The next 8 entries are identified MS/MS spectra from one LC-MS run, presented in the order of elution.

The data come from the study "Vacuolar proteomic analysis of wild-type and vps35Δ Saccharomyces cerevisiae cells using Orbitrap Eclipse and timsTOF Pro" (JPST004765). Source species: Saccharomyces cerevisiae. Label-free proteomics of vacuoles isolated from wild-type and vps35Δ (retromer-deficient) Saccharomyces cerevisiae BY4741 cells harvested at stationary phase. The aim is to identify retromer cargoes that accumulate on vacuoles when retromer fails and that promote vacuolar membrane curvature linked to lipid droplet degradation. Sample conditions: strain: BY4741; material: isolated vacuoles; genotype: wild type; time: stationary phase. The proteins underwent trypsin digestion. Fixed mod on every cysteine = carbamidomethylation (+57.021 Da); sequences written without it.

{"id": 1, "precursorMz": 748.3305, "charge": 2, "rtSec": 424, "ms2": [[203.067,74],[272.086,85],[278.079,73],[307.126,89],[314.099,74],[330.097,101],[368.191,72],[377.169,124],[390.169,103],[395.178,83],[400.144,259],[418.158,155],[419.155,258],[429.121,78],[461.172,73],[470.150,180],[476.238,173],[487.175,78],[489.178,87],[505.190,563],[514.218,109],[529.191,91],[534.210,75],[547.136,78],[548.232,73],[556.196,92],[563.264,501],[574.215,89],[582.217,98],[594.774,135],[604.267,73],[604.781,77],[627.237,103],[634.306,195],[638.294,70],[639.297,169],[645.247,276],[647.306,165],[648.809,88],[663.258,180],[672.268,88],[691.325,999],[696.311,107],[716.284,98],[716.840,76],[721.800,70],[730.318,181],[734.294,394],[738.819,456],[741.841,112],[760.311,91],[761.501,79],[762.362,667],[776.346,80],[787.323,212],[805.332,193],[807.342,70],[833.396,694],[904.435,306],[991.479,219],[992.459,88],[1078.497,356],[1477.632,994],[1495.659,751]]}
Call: DSSQSSAAAGASVDDK, probability 0.99
Elemental formula: C57H94N18O29
Backbone bonds with an ion: 11 of 15
Species: Saccharomyces cerevisiae
Fragment matches: 691.325 = y7+ | 1495.659 = precursor+ | 833.396 = y9+ | 762.362 = y8+ | 505.190 = b5+ | 563.264 = y5+ | 734.294 = b8+ | 1078.497 = y12+ | 904.435 = y10+ | 645.247 = b7-H2O+ | 400.144 = b4-H2O+ | 991.479 = y11+ | 787.323 = b9-H2O+ | 634.306 = y6+ | 805.332 = b9+ | 663.258 = b7+ | 476.238 = y4+ | 647.306 = y14++ | 418.158 = b4+ | 594.774 = y13-H2O++ | 377.169 = y3+ | 716.284 = b8-H2O+ | 574.215 = b6-H2O+ | 272.086 = b3-H2O+ | 487.175 = b5-H2O+ | 203.067 = b2+ | 638.294 = y14-H2O++

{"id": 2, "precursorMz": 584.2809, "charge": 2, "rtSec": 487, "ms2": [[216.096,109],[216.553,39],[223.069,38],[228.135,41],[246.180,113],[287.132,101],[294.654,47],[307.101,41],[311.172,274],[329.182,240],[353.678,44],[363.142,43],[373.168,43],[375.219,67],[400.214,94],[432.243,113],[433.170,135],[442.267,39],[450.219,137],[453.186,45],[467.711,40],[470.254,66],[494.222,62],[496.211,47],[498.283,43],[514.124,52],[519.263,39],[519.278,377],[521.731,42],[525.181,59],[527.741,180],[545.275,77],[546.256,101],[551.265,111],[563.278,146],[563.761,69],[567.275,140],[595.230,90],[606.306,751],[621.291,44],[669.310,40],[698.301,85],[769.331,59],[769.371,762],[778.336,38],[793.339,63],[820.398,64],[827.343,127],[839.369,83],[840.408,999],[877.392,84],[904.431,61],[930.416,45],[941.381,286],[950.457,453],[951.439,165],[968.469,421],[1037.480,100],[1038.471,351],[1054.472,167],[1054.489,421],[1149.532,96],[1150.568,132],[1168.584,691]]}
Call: LLNEM[Oxidation]TSSEK, probability 0.90
Elemental formula: C47H82N12O20S
Backbone bonds with an ion: 6 of 9
Species: Saccharomyces cerevisiae
Fragment matches: 941.381 = y8+ | 527.741 = y9++ | 1054.472 = y9+ | 450.219 = y4+ | 827.343 = y7+ | 551.265 = y5+ | 698.301 = y6+ | 877.392 = y8-CH4SO+ | 470.254 = b4+ | 442.267 = a4+

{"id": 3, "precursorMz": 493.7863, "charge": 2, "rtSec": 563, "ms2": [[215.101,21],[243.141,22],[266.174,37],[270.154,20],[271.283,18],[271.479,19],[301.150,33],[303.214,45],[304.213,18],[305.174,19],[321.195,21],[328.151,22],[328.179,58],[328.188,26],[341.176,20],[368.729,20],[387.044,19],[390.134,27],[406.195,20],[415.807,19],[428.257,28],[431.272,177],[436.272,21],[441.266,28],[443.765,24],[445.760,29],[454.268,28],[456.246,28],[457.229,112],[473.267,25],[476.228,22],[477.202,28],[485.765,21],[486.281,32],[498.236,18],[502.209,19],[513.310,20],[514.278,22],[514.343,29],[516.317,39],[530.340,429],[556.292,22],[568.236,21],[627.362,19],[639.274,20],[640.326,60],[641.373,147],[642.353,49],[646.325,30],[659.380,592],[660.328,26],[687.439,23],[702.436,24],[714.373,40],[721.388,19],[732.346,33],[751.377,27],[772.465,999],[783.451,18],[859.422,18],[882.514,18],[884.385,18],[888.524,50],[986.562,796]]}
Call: DVLEVQKR, probability 0.99
Elemental formula: C42H75N13O14
Backbone bonds with an ion: 6 of 7
Species: Saccharomyces cerevisiae
Fragment matches: 772.465 = y6+ | 986.562 = precursor+ | 659.380 = y5+ | 530.340 = y4+ | 431.272 = y3+ | 641.373 = y5-H2O+ | 457.229 = b4+ | 642.353 = y5-NH3+ | 303.214 = y2+ | 328.188 = b3+ | 556.292 = b5+ | 321.195 = y5-H2O++ | 436.272 = y7++ | 215.101 = b2+ | 513.310 = y4-NH3+

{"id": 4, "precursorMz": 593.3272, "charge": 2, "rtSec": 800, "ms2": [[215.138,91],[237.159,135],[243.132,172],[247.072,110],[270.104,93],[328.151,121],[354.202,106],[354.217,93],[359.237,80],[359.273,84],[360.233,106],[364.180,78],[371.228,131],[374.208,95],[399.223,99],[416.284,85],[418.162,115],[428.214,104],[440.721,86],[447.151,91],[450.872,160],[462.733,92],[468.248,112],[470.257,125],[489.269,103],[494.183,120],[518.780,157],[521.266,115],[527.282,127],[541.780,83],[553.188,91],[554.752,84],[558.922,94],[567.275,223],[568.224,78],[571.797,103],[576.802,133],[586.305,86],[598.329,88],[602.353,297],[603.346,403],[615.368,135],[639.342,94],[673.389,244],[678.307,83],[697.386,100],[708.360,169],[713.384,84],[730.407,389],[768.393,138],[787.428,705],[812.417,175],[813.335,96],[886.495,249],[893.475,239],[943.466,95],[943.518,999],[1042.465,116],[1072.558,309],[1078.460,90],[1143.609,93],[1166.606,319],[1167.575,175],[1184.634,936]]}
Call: IEGVNAIEVNK, probability 0.99
Elemental formula: C51H88N14O18
Backbone bonds with an ion: 7 of 10
Species: Saccharomyces cerevisiae
Fragment matches: 943.518 = y9+ | 787.428 = y7+ | 1072.558 = y10+ | 602.353 = y5+ | 886.495 = y8+ | 673.389 = y6+ | 567.275 = b6-NH3+ | 243.132 = b2+ | 371.228 = a4+ | 428.214 = int. NAIE | 489.269 = y4+ | 697.386 = b7+ | 399.223 = b4+ | 215.138 = a2+

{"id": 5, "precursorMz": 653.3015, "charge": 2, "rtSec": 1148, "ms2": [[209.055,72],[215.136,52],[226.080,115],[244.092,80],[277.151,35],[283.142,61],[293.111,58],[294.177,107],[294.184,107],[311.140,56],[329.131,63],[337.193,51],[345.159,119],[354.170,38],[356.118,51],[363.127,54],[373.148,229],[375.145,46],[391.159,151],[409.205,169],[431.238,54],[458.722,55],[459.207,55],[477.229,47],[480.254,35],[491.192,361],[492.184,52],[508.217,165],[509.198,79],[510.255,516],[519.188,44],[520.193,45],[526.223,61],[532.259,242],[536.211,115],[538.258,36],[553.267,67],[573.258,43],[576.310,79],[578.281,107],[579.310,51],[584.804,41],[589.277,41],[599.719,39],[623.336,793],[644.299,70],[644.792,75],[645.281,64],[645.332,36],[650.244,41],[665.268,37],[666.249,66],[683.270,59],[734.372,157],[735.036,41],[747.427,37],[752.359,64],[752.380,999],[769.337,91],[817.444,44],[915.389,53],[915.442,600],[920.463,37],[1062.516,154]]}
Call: ENFYELTDFK, probability 0.99
Elemental formula: C61H84N12O20
Backbone bonds with an ion: 7 of 9
Species: Saccharomyces cerevisiae
Fragment matches: 752.380 = y6+ | 623.336 = y5+ | 915.442 = y7+ | 510.255 = y4+ | 373.148 = b3-H2O+ | 409.205 = y3+ | 734.372 = y6-H2O+ | 1062.516 = y8+ | 391.159 = b3+ | 226.080 = b2-H2O+ | 536.211 = b4-H2O+ | 294.184 = y2+ | 244.092 = b2+ | 644.792 = precursor-NH3++ | 644.299 = precursor-H2O++ | 553.267 = int. FYEL | 666.249 = b5-NH3+ | 283.142 = int. FY-CO | 683.270 = b5+ | 293.111 = int. YE | 311.140 = int. FY | 459.207 = int. ELTD | 215.136 = int. LT | 477.229 = int. LTDF | 277.151 = y2-NH3+

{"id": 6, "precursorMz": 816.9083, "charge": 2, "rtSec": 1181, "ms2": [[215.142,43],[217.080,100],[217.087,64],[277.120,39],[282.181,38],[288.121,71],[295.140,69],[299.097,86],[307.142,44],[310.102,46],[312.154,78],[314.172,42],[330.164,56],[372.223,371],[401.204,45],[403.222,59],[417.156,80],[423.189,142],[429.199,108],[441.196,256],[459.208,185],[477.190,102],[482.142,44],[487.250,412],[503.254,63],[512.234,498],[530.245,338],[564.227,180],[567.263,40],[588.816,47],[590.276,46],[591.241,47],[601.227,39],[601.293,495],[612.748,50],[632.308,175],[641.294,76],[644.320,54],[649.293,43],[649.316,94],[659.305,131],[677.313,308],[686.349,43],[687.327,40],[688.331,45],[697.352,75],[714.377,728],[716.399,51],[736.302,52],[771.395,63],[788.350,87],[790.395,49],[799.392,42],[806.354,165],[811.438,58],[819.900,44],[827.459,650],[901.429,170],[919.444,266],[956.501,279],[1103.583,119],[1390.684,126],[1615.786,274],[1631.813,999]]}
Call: EISEAFEILNDPQK, probability 0.99
Elemental formula: C72H113N17O26
Backbone bonds with an ion: 10 of 13
Species: Saccharomyces cerevisiae
Fragment matches: 714.377 = y6+ | 827.459 = y7+ | 512.234 = b5-H2O+ | 601.293 = y5+ | 487.250 = y4+ | 372.223 = y3+ | 530.245 = b5+ | 677.313 = b6+ | 956.501 = y8+ | 919.444 = b8+ | 441.196 = b4-H2O+ | 459.208 = b4+ | 901.429 = b8-H2O+ | 806.354 = b7+ | 659.305 = b6-H2O+ | 1390.684 = y12+ | 1103.583 = y9+ | 217.080 = int. SE | 649.316 = a6+ | 788.350 = b7-H2O+ | 312.154 = b3-H2O+ | 697.352 = y6-NH3+ | 288.121 = int. SEA | 330.164 = b3+ | 401.204 = int. ISEA | 687.327 = y12-NH3++ | 277.120 = int. FE

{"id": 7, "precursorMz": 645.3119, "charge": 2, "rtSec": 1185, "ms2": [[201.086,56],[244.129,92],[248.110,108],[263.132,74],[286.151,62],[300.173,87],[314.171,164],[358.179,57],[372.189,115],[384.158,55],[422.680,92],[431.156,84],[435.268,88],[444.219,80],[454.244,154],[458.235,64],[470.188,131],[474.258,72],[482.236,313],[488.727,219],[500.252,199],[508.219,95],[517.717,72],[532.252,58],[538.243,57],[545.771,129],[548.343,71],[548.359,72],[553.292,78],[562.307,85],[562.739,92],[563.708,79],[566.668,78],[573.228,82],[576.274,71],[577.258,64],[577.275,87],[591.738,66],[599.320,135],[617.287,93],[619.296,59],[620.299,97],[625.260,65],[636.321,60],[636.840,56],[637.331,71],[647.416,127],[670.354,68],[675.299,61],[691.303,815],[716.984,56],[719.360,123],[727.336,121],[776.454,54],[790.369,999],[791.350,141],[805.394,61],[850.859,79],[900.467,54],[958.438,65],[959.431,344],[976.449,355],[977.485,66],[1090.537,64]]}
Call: EALWVDWENK, probability 0.99
Elemental formula: C60H84N14O18
Backbone bonds with an ion: 5 of 9
Species: Saccharomyces cerevisiae
Fragment matches: 790.369 = y6+ | 691.303 = y5+ | 976.449 = y7+ | 959.431 = y7-NH3+ | 482.236 = b4-H2O+ | 488.727 = y7++ | 500.252 = b4+ | 314.171 = b3+ | 599.320 = b5+ | 372.189 = y3-H2O+ | 244.129 = y2-NH3+ | 431.156 = int. DWE | 576.274 = y4+ | 958.438 = y7-H2O+ | 286.151 = int. WV | 201.086 = b2+

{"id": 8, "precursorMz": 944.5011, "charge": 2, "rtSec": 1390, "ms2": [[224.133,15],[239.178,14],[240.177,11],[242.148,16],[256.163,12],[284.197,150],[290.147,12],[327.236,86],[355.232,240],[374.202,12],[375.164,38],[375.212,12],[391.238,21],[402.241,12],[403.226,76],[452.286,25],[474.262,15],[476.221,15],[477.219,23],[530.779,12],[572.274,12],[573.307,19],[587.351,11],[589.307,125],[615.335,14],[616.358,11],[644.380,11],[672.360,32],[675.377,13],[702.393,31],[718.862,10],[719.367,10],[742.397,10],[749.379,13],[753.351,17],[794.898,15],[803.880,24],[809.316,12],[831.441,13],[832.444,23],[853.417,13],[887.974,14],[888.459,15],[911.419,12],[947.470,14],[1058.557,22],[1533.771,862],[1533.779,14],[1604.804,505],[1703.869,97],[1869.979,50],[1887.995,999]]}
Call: IAVAPYGGTLNELWLDR, probability 0.99
Elemental formula: C87H134N22O25
Backbone bonds with an ion: 12 of 16
Species: Saccharomyces cerevisiae
Fragment matches: 1887.995 = precursor+ | 1533.771 = y13+ | 1604.804 = y14+ | 355.232 = b4+ | 284.197 = b3+ | 589.307 = y4+ | 1703.869 = y15+ | 327.236 = a4+ | 403.226 = y3+ | 375.164 = int. PYGG | 672.360 = b7+ | 702.393 = y5+ | 452.286 = b5+ | 1058.557 = y8+ | 242.148 = int. AVA | 887.974 = y16++ | 831.441 = y6+ | 290.147 = y2+ | 572.274 = y4-NH3+ | 644.380 = a7+ | 719.367 = y12++ M+1 | 718.862 = y12++